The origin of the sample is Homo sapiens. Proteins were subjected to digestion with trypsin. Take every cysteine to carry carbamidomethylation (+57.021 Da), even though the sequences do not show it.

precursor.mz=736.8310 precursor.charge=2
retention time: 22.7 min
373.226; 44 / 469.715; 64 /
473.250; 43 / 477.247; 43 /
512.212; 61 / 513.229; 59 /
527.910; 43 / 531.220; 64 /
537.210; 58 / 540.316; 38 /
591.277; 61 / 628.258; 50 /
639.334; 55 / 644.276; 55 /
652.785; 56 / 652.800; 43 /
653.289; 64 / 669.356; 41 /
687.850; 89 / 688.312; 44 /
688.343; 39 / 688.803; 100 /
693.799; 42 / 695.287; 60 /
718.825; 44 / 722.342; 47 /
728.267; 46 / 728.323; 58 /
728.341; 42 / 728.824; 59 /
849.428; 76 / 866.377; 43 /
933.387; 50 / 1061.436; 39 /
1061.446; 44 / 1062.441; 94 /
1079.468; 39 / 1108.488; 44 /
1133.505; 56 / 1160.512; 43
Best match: PASGVKEEWY(+79.97)AR (prob. 0.99)
Calculated monoisotopic mass: 1471.6497 Da; Precursor error: -1.5 ppm; Matched intensity: 31%; Bond coverage: 6 of 11; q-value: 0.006; Taxon: Homo sapiens; Measured neutral mass: 1471.647 Da; Order taken from the database: S3-G4, E8-R12
Fragment matches:
373.226; 44 "n/a" / 469.715; 64 "n/a" /
473.250; 43 "n/a" / 477.247; 43 "n/a" /
512.212; 61 "n/a" / 513.229; 59 "n/a" /
527.910; 43 "n/a" / 531.220; 64 "y7^2" /
537.210; 58 "n/a" / 540.316; 38 "b6" /
591.277; 61 "n/a" / 628.258; 50 "n/a" /
639.334; 55 "n/a" / 644.276; 55 "y10-17^2" /
652.785; 56 "y10^2" / 652.800; 43 "n/a" /
653.289; 64 "y10^2+i" / 669.356; 41 "b7" /
687.850; 89 "prec-98^2" / 688.312; 44 "y11^2" /
688.343; 39 "n/a" / 688.803; 100 "n/a" /
693.799; 42 "n/a" / 695.287; 60 "n/a" /
718.825; 44 "n/a" / 722.342; 47 "n/a" /
728.267; 46 "n/a" / 728.323; 58 "prec-17^2" /
728.341; 42 "n/a" / 728.824; 59 "prec-17^2+i" /
849.428; 76 "n/a" / 866.377; 43 "n/a" /
933.387; 50 "n/a" / 1061.436; 39 "n/a" /
1061.446; 44 "y7" / 1062.441; 94 "n/a" /
1079.468; 39 "n/a" / 1108.488; 44 "n/a" /
1133.505; 56 "n/a" / 1160.512; 43 "y8"